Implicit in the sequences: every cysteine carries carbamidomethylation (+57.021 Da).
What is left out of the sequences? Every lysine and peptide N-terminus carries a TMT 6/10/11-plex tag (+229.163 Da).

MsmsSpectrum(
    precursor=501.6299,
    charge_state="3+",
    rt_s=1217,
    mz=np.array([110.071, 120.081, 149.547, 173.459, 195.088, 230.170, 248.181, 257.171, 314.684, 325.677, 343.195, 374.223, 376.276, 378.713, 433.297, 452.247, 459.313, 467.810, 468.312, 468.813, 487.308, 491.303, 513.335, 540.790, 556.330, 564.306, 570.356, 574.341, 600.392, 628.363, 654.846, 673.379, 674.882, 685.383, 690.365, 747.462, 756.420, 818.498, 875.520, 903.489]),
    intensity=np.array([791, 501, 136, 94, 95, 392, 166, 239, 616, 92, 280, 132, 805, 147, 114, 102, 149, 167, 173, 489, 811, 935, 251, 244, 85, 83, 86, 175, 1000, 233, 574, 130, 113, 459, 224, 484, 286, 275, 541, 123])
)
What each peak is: 110.07: imm(H), 120.08: imm(F), 195.09: internal GH, 230.17: tag ion, 314.68: y3 2+, 343.20: y4 2+, 374.22: b2, 376.28: y1, 378.71: y5 2+, 452.25: y6 2+, 459.31: a3, 487.31: b3, 491.30: y2, 556.33: y8-H2O 2+, 564.31: b9 2+, 600.39: b4, 628.36: y3, 685.38: y4, 747.46: b5, 756.42: y5, 818.50: b6, 875.52: b7, 903.49: y6
Top candidate: SGIIFAGHDK
Chance of being right: 99%
Alternative assignments: none in contention
Formula: C63[13C]8H113N15[15N]2O18
Share of listed intensity explained: 73%
Bond coverage: 8 of 9
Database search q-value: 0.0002
Taxon: Homo sapiens
Measured neutral mass: 1501.868 Da
Residues the ladder does not order: S1-G2

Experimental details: The origin of the sample is Homo sapiens. Conditions of this sample: material: sperm from semen; clinical group: normal. Digestion was done with trypsin. Spectra from Orbitrap Fusion, fragmentation method HCD.